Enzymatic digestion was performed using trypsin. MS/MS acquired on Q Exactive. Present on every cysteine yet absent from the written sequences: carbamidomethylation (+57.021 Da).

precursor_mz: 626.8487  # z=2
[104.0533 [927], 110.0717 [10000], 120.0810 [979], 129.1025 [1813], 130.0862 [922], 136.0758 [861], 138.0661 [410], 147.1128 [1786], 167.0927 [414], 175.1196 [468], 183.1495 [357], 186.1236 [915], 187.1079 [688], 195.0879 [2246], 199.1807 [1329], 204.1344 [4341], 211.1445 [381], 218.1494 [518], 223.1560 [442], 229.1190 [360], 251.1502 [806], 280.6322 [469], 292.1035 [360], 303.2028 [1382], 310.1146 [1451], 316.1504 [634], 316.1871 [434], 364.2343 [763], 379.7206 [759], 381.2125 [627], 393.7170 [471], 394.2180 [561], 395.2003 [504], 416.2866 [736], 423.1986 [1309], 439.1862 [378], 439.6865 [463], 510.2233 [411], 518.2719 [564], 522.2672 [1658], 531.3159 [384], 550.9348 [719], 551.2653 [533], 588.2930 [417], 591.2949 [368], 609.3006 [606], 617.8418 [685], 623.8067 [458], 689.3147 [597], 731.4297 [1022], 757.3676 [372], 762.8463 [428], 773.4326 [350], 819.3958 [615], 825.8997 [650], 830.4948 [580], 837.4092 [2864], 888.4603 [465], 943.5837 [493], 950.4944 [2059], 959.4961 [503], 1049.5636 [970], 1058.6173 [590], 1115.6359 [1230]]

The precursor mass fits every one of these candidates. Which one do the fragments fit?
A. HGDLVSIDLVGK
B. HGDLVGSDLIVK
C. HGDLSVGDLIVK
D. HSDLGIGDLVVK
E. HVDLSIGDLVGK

A, HGDLVSIDLVGK. For the b and y ions, the match counts are 18 for A, 10 for B, 10 for C, 3 for D and 9 for E.

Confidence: high, 99%
Fragment annotation: y1 (147.1128); y2 (204.1344); y3 (303.2028); y4 (416.2866); y5 (531.3159); y7 (731.4297); y8 (830.4948); y9 (943.5837); y10 (1058.6173); y11 (1115.6359); b2 (195.0879); b3 (310.1146); b4 (423.1986); b5 (522.2672); b6 (609.3006); b8 (837.4092); b9 (950.4944); b10 (1049.5636); y1-H2O (129.1025); y1-NH3 (130.0862); y2-H2O (186.1236); y2-NH3 (187.1079); b3-H2O (292.1035); b6-H2O (591.2949); b8-H2O (819.3958); a2 (167.0927); p-H2O 2+ (617.8418); internal DL (229.1190); internal SID (316.1504); immonium H (110.0717)